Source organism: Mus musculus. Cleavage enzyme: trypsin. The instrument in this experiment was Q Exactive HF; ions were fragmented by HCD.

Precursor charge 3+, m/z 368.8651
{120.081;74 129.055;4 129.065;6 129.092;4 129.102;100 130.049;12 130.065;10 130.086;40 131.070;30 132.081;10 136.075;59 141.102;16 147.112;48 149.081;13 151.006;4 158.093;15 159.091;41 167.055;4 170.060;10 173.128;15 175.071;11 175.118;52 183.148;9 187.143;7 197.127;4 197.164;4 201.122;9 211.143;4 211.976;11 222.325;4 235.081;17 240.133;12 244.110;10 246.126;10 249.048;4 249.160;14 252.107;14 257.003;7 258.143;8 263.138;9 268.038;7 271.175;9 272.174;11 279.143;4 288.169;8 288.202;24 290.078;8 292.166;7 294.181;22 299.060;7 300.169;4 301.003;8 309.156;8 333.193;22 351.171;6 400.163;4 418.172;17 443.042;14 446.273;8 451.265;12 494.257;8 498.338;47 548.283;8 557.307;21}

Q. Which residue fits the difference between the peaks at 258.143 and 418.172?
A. A residue mass of 160.031, that of cysteine (C) with carbamidomethylation, matches the observed gap of 160.029.

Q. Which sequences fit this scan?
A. {"KEC[+57.0215]LQLWK": "very high"}

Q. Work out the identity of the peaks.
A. 129.102: y1-H2O, 130.086: y1-NH3, 147.112: y1, 159.091: Imm-W, 240.133: b2-H2O, 258.143: b2, 333.193: y2, 400.163: b3-H2O, 418.172: b3, 446.273: y3, 557.307: y4-NH3

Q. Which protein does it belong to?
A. Cap-specific mRNA (nucleoside-2'-O-)-methyltransferase 1 (Cmtr1, Q9DBC3), residues 532 to 539.

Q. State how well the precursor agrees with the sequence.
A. Theory gives m/z 368.8672; the error is then -5.7 ppm.